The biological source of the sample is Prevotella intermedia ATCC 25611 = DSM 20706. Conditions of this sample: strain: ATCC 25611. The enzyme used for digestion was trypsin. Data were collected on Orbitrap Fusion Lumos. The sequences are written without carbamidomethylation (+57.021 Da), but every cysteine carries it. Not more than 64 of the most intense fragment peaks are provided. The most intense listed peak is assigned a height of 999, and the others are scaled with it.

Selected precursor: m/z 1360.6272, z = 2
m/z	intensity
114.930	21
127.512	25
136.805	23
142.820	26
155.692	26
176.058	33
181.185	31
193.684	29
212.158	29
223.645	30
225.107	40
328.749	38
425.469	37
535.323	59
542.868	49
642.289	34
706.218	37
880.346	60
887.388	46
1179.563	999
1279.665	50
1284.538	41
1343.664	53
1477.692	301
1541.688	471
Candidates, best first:
1. HYGKMMFELFEQLKTMEEGDEK [0.60]
2. something unlisted [0.40]
Precursor neutral mass: 2719.240 Da
Identified fragments:
114.930	21	none
127.512	25	none
136.805	23	none
142.820	26	none
155.692	26	none
176.058	33	none
181.185	31	none
193.684	29	none
212.158	29	none
223.645	30	none
225.107	40	none
328.749	38	none
425.469	37	none
535.323	59	none
542.868	49	none
642.289	34	none
706.218	37	none
880.346	60	none
887.388	46	none
1179.563	999	y10
1279.665	50	none
1284.538	41	none
1343.664	53	none
1477.692	301	none
1541.688	471	b12